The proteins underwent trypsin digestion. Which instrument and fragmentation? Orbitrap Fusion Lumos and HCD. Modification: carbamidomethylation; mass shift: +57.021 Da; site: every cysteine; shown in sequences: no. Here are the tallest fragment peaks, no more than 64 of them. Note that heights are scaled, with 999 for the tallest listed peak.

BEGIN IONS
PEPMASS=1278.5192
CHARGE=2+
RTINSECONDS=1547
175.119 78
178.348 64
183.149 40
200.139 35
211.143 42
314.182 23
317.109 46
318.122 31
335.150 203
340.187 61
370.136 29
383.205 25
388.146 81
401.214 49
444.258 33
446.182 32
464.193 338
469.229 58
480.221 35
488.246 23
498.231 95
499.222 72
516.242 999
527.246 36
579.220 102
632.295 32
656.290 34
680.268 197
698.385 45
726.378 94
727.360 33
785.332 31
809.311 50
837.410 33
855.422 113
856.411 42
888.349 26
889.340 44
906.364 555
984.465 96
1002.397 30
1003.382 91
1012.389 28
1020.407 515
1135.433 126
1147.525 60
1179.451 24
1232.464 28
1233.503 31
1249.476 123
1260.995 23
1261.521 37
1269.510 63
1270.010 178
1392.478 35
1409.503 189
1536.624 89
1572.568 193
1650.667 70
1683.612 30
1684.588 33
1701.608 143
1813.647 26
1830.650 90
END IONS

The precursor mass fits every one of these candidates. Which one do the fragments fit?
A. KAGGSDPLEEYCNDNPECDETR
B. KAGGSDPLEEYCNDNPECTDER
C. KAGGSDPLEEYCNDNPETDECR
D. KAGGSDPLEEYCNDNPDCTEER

Candidate C. Count of matched b and y ions: 21 for A, 21 for B, 24 for C and 20 for D.

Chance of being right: 0.99
Identified fragments:
m/z 175.12: y_1
m/z 335.15: y_2
m/z 464.19: y_3
m/z 579.22: y_4
m/z 680.27: y_5
m/z 809.31: y_6
m/z 906.36: y_7
m/z 1020.41: y_8
m/z 1135.43: y_9
m/z 1249.48: y_10
m/z 1409.50: y_11
m/z 1572.57: y_12
m/z 1701.61: y_13
m/z 1830.65: y_14
m/z 200.14: b_2
m/z 314.18: b_4
m/z 401.21: b_5
m/z 516.24: b_6
m/z 726.38: b_8
m/z 855.42: b_9
m/z 984.47: b_10
m/z 1147.53: b_11
m/z 1536.62: b_14
m/z 1650.67: b_15
m/z 318.12: y_2-17
m/z 446.18: y_3-18
m/z 888.35: y_7-18
m/z 889.34: y_7-17
m/z 1002.40: y_8-18
m/z 1003.38: y_8-17
m/z 1392.48: y_11-17
m/z 1683.61: y_13-18
m/z 1684.59: y_13-17
m/z 1813.65: y_14-17
m/z 1012.39: y_16-17^2
m/z 383.21: b_5-18
m/z 498.23: b_6-18
m/z 837.41: b_9-18
m/z 488.25: a_6
m/z 698.39: a_8
m/z 1269.51: precursor-18^2
m/z 1270.01: precursor-17^2
m/z 183.15: internal PL-28
m/z 211.14: internal PL
m/z 317.11: internal GGSD
m/z 340.19: internal PLE
m/z 469.23: internal PLEE
m/z 632.30: internal PLEEY